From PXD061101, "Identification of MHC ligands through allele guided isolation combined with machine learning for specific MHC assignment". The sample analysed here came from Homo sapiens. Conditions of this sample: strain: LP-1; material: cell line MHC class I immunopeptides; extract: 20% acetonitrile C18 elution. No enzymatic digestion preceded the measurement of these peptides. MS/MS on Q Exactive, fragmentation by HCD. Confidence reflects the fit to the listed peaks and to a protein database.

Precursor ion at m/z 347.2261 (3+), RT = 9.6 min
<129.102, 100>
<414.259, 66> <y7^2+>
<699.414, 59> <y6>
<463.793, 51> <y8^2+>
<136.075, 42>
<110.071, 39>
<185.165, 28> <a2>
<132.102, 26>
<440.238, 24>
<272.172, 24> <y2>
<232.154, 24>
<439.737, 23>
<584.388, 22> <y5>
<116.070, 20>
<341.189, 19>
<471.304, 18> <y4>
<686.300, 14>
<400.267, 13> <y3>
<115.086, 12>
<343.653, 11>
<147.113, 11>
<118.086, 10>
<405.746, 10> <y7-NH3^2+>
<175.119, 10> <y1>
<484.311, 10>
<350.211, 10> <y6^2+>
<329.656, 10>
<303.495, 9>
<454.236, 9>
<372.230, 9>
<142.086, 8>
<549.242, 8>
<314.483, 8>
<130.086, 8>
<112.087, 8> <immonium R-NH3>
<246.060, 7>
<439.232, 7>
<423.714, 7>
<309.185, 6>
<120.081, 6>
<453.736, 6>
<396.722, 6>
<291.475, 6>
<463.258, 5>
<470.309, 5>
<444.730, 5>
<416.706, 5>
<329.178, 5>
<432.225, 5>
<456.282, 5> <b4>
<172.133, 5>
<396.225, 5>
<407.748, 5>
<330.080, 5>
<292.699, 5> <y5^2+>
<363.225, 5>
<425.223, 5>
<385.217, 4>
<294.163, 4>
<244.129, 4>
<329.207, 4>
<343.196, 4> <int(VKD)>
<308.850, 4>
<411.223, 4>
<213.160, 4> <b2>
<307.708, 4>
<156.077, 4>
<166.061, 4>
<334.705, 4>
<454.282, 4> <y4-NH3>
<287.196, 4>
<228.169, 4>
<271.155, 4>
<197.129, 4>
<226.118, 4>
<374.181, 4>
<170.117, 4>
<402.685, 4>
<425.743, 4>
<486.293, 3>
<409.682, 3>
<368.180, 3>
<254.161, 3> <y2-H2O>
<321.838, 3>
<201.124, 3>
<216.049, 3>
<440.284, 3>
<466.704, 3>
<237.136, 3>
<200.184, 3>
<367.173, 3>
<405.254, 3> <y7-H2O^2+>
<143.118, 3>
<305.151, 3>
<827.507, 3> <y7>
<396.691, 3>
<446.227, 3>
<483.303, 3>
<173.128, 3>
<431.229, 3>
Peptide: IVKDLAKPR
Probability correct: 0.99
Runners-up: n/a
Formula: C47H86N14O12
Theoretical neutral mass: 1038.6550 Da
Mass error: +1.4 ppm
Intensity explained: 33%
Neutral mass: 1038.656 Da